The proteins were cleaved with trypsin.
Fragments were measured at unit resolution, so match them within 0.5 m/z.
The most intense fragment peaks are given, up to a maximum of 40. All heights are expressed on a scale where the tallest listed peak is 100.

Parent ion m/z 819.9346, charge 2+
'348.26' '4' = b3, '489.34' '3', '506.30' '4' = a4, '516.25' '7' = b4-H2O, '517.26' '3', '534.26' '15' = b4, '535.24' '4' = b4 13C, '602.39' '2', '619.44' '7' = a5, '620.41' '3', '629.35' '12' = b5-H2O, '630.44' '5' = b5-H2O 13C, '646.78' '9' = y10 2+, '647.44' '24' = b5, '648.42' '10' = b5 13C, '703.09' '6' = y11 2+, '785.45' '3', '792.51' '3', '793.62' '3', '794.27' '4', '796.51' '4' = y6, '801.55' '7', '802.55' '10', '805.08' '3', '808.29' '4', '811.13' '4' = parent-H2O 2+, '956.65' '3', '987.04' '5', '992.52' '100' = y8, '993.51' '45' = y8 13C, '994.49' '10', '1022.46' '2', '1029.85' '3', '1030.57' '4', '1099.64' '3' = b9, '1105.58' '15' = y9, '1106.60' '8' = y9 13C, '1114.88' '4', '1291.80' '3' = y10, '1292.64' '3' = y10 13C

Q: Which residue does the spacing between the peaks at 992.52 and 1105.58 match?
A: The match is leucine or isoleucine (L/I): gap 113.06, residue mass 113.08.

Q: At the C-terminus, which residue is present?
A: That is arginine (R).

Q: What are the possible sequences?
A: SFLWIPVQQYTTR (99%)

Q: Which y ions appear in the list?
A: y6, y8, y9, y10 and y11.

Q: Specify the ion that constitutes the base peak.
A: What appears at m/z 992.52 is y8, namely the last 8 residues (PVQQYTTR), charge 1+.